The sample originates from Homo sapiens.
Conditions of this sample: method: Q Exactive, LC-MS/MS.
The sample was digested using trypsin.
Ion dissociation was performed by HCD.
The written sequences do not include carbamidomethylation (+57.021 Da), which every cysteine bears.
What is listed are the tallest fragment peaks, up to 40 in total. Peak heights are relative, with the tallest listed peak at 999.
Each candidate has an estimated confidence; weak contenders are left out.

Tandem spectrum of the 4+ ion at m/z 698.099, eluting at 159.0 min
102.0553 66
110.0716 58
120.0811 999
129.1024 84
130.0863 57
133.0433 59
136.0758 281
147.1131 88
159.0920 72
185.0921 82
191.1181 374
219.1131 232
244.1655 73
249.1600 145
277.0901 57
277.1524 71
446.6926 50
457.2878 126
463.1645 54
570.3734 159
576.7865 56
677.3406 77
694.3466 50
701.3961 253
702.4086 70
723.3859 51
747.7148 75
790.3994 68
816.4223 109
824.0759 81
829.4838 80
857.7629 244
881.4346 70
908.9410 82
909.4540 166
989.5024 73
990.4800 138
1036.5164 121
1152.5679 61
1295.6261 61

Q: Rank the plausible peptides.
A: FATTEAIQRTEIFEYCQMLGRPK
ID confidence: 0.99

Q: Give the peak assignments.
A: 102.0553 -> imm(E), 120.0811 -> imm(F), 129.1024 -> y1-18, 130.0863 -> y1-17, 133.0433 -> imm(C(cam)), 136.0758 -> imm(Y), 147.1131 -> y1, 191.1181 -> a2, 219.1131 -> b2, 244.1655 -> y2, 457.2878 -> y4, 570.3734 -> y5, 576.7865 -> y9^2, 790.3994 -> y19^3, 824.0759 -> y20^3, 857.7629 -> y21^3, 881.4346 -> y22^3, 989.5024 -> y8, 1152.5679 -> y9

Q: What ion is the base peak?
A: Peak m/z 120.0811 -> imm(F): the immonium ion of phenylalanine.